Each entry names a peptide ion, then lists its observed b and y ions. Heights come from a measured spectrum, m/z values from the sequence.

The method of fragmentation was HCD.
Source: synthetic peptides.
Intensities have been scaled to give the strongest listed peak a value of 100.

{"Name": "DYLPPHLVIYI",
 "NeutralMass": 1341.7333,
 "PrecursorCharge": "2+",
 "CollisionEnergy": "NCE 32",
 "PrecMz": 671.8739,
 "mzs": [132.102,279.098,295.165,392.182,468.253,489.234,723.346,757.461,836.430,854.513,935.499,951.566,1048.583,1064.650,1211.646],
 "intensities": [26,100,68,11,3,3,2,8,14,6,42,81,44,3,8],
 "assignment": ["y1","b2","y2","b3","b8^2","b4","b6","y6","b7","y7","b8","y8","b9","y9","b10"]}

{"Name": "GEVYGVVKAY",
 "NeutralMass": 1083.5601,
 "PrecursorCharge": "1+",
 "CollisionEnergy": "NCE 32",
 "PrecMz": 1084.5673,
 "mzs": [182.081,187.071,253.118,286.140,381.213,449.203,480.282,506.225,579.350,605.293,636.372,704.361,799.435,832.456,898.503,903.493],
 "intensities": [2,19,3,58,78,14,42,80,5,100,18,29,10,4,6,72],
 "assignment": ["y1","b2","y2","b3","y3","b4","y4","b5","y5","b6","y6","b7","y7","b8","y8","b9"]}

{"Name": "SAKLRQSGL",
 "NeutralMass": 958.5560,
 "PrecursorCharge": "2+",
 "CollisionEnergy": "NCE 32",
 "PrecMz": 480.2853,
 "mzs": [132.102,159.076,189.123,276.155,278.682,287.171,342.711,386.227,400.255,401.251,404.214,414.738,436.769,556.357,560.315,673.399,684.415,771.447,801.494,828.469,872.531],
 "intensities": [9,16,10,3,2,4,6,5,9,70,2,8,24,7,45,100,8,4,57,9,4],
 "assignment": ["y1","b2","y2","y3","b5^2","b3","b6^2","b7^2","b4","y7^2","y4","b8^2","y8^2","b5","y5","y6","b6","b7","y7","b8","y8"]}

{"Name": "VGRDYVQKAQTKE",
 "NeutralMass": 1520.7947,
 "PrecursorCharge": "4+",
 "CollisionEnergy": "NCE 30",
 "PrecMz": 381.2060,
 "mzs": [148.060,214.616,276.155,296.148,311.178,313.198,352.701,377.203,416.223,416.730,428.225,455.909,466.264,474.916,505.262,547.796,576.299,591.289,704.394,832.452],
 "intensities": [41,6,20,3,4,3,9,18,3,9,17,2,6,100,11,3,41,96,28,8],
 "assignment": ["y1","b4^2","y2","b5^2","y8^3","b3","y6^2","y3","b11^3","y7^2","b4","y11^3","y8^2","y12^3","y4","y9^2","y5","b5","y6","y7"]}

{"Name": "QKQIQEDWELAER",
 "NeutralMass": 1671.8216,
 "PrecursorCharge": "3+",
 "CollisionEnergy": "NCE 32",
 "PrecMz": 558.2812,
 "mzs": [175.119,244.645,257.161,304.162,375.199,385.219,402.206,488.283,498.303,617.325,772.889,803.405,870.432,918.432,1047.474,1056.511,1175.533],
 "intensities": [20,3,3,13,53,8,2,100,7,78,3,43,11,23,17,2,2],
 "assignment": ["y1","y4^2","b2","y2","y3","b3","y6^2","y4","b4","y5","y12^2","y6","b7","y7","y8","b8","y9"]}